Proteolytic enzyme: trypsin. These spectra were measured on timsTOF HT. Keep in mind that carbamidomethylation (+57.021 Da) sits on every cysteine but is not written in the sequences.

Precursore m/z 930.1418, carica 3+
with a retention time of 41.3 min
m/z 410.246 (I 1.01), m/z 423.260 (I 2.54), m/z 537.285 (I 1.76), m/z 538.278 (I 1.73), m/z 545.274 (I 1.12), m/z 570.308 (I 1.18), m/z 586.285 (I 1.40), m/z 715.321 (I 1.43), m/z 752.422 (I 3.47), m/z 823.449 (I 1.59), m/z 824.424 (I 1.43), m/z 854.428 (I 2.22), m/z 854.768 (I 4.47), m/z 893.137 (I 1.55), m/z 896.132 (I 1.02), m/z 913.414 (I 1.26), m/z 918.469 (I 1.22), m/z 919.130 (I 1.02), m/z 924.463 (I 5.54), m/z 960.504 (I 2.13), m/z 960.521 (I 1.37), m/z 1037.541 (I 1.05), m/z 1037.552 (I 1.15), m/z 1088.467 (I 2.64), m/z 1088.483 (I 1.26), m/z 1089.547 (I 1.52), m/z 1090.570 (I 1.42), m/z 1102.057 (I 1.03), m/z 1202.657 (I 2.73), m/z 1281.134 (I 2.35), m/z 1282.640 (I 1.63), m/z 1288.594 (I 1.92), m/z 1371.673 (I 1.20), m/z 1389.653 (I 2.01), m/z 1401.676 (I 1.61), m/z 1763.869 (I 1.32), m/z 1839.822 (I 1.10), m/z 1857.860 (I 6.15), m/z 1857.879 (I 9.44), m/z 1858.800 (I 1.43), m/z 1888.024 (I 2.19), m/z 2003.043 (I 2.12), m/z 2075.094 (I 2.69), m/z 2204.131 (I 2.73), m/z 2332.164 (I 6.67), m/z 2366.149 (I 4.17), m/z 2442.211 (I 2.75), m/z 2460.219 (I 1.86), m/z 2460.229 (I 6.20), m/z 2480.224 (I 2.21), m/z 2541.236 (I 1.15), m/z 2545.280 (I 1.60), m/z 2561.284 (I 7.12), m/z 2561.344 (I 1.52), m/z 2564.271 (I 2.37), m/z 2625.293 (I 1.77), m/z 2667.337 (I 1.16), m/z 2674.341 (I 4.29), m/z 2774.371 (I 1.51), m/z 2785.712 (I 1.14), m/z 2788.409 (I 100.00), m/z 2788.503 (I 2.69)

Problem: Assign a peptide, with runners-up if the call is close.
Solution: NLTQEEADKIQSTQIEHATLDLYK
Certainty: 0.99

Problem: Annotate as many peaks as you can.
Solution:
* 423.260 = y3
* 538.278 = y4
* 545.274 = y9++
* 586.285 = b5
* 715.321 = b6
* 752.422 = y6
* 823.449 = y7
* 854.428 = y22+++
* 854.768 = y22+++ 13C
* 924.463 = prec-NH3+++
* 960.521 = y8
* 1037.541 = y18++
* 1089.547 = y9
* 1102.057 = y19++
* 1202.657 = y10
* 1281.134 = y22++
* 1888.024 = y16
* 2003.043 = y17
* 2332.164 = y20
* 2366.149 = b21
* 2442.211 = y21-H2O
* 2460.229 = y21
* 2561.284 = y22
* 2625.293 = b23-NH3
* 2674.341 = y23
* 2788.409 = prec